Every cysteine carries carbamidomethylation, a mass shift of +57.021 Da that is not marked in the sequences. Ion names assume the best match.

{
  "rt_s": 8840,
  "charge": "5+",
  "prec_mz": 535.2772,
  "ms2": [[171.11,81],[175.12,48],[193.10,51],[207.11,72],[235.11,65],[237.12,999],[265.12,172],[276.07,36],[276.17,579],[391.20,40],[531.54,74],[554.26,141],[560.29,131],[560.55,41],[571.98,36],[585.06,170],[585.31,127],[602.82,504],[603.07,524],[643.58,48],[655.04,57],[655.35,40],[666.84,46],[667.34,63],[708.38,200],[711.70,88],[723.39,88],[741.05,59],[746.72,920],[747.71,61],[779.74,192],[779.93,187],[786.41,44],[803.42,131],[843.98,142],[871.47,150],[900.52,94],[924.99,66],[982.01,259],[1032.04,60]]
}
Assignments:
175.12 → y1
276.17 → y2
391.20 → y3
554.26 → y4
667.34 → y5
666.84 → y10²⁺
723.39 → y11²⁺
779.93 → y12²⁺
843.98 → y13²⁺
900.52 → y14²⁺
655.04 → y15³⁺
708.38 → y16³⁺
746.72 → y17³⁺
779.74 → y18³⁺
803.42 → y19³⁺
265.12 → b2
237.12 → a2
171.11 → internal-AV
207.11 → internal-YA-CO
235.11 → internal-YA
276.07 → internal-DC
ID: TYAVDCYLKLLVRLCHIYDTR
Conf.: 0.99
Competing matches: nothing close
Elemental formula: C120H190N32O33S2
Monoisotopic mass: 2671.3614 Da
Intensity explained: 63%
Observed mass: 2671.350 Da
Residues whose order the peaks leave open: T1-Y2, V12-H16

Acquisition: Species of origin: Arabidopsis thaliana. Enzyme: trypsin.